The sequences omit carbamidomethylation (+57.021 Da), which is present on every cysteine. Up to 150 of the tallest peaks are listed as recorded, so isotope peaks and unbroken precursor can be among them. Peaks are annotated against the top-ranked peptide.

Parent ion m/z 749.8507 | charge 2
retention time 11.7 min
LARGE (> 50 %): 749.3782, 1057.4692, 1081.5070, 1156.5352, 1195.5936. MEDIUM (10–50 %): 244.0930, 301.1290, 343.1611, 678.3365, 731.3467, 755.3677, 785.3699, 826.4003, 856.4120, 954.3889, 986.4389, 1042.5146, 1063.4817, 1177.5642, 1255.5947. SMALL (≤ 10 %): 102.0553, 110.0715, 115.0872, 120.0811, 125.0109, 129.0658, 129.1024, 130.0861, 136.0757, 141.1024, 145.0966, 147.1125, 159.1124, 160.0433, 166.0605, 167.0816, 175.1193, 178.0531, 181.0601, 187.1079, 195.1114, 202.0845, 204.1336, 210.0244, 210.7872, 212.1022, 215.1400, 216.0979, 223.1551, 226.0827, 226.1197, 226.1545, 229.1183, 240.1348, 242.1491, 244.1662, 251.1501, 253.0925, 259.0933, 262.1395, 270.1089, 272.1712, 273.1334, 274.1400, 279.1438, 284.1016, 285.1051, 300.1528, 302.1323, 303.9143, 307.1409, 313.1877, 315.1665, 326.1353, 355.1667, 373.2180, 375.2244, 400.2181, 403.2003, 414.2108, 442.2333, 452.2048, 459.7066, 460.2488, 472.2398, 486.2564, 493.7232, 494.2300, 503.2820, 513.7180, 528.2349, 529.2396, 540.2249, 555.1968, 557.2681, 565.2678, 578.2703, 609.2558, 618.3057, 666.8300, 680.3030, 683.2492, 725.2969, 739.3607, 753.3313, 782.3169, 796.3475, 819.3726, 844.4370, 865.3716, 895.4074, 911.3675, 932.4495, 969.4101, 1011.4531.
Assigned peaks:
- 147.1125: y1 +K
- 262.1395: y2 +D
- 375.2244: y3 +L
- 503.2820: y4 +Q
- 618.3057: y5 +D
- 755.3677: y6 +H
- 826.4003: y7 +A
- 986.4389: y8 +C
- 493.7232: y8^2+
- 1057.4692: y9 +A
- 529.2396: y9^2+
- 1156.5352: y10 +V
- 1255.5947: y11 +V
- 244.0930: b2 +NE
- 343.1611: b3 +V
- 442.2333: b4 +V
- 129.1024: y1-H2O
- 130.0861: y1-NH3
- 486.2564: y4-NH3
- 969.4101: y8-NH3
- 226.0827: b2-H2O
- 326.1353: b3-NH3
- 216.0979: a2
- 315.1665: a3
- 229.1183: int(EV)
- 242.1491: int(QL)
- 253.0925: int(HD)
- 102.0553: imm E
- 110.0715: imm H
Top hit: NEVVACAHDQLDK 99%
Mods: only the fixed ones
Chemical formula: C61H99N19O23S
Calculated monoisotopic mass: 1497.6882 Da
Precursor mass error: -0.9 ppm
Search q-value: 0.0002
Source protein: Uncharacterized protein (PPAR00522_LOCUS17192, A0A7S0VAJ5)
Residues: 457-469
Measured neutral mass: 1497.687 Da

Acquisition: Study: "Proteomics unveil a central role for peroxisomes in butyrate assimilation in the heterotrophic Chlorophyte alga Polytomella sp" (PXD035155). Sample: Polytomella sp. SAG 198.80. Conditions of this sample: strain: SAG 198.80; material: cells; medium: HBP medium with butyrate (1 gC/L); time: exponential growth phase. The peptides come from proteins digested with trypsin. The instrument was Q Exactive HF.